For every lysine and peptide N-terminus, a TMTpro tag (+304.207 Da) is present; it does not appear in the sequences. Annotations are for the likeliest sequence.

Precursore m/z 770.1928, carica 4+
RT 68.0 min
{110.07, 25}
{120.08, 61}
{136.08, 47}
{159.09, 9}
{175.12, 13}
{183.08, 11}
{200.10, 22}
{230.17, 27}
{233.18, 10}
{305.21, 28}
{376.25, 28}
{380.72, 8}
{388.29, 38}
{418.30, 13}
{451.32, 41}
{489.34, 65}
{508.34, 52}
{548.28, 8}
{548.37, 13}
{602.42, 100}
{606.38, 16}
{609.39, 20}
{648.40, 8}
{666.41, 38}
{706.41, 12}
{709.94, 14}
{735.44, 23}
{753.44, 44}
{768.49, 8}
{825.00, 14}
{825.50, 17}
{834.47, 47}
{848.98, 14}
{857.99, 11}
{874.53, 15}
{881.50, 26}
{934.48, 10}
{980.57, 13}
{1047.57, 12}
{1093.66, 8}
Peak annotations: y1 at 451.32; y2 at 508.34; y3 at 609.39; y4 at 666.41; y5 at 753.44; y6 at 881.50; b1 at 376.25; b2 at 489.34; b3 at 602.42; b5 at 834.47; b10^2 at 857.99; y4-18 at 648.40; y5-18 at 735.44; b8-18^2 at 709.94; b10-18^2 at 848.98; internal AQ at 200.10; imm(Y) at 136.08; whole tag at 305.21
Candidate: AILPC[+31.9898]IKGYDVIAQAQSGTGK, probability 70% or AIIPC[+31.9898]IKGYDVIAQAQSGTGK, probability 15%

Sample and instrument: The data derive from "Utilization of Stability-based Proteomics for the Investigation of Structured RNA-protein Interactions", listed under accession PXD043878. The sample material stems from Homo sapiens. Experimental condition: strain: LNCaP; material: nuclear lysate. Protease used: trypsin. MS2 spectra: HCD, acquired on Orbitrap Exploris 480.